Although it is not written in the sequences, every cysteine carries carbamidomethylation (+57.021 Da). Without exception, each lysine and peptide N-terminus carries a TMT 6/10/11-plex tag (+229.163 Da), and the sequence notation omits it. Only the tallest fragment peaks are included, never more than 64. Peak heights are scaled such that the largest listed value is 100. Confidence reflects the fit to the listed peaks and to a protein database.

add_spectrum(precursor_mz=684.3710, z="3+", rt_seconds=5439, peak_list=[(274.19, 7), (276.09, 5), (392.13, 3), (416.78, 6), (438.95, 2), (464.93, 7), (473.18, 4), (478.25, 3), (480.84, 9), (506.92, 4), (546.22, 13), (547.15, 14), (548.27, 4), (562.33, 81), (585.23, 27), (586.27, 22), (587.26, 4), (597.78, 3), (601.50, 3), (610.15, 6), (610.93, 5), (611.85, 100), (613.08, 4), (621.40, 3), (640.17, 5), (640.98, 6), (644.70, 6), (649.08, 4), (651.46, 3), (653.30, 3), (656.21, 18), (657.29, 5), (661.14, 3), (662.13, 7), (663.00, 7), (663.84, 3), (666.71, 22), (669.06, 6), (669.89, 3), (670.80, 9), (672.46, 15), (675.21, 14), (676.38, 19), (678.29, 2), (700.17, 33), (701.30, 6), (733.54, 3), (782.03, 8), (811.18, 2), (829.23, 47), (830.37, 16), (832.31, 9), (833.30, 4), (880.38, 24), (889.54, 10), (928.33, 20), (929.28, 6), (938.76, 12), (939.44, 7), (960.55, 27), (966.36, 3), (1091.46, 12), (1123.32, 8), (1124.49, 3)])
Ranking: {"QDLVFQYVEDPTIVR": "99%"}
Precursor mass error: -1.3 ppm
Share of listed intensity explained: 68%
Cleavages seen: 9 of 14
Source protein: Plexin-A4 (Plxna4, Q80UG2)
Residues: 1029-1043
Measured neutral mass: 2050.091 Da
Residues the ladder does not order: Q1-D2, L3-F5, P11-I13
What each peak is:
274.19 y2
585.23 y5
700.17 y6
829.23 y7
928.33 y8
1091.46 y9
546.22 y9 2+
610.15 y10 2+
473.18 b2
832.31 b5
960.55 b6
480.84 b6 2+
1123.32 b7
562.33 b7 2+
611.85 b8 2+
676.38 b9 2+
889.54 b13 2+
938.76 b14 2+
880.38 b13-H2O 2+
675.21 y11-NH3 2+ or y11-H2O 2+
701.30 y6 M+1
830.37 y7 M+1
833.30 b5 M+1
929.28 y8 M+1
1124.49 b7 M+1

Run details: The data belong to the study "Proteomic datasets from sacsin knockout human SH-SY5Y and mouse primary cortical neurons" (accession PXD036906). Material from Mus musculus was analysed. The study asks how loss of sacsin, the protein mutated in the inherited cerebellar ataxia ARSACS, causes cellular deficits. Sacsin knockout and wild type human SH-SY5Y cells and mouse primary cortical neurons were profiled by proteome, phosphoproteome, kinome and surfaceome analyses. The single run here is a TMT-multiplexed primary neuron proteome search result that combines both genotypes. Digest: trypsin. Dissociation method: CID. Fragment masses are of low resolution, good to about 0.5 m/z.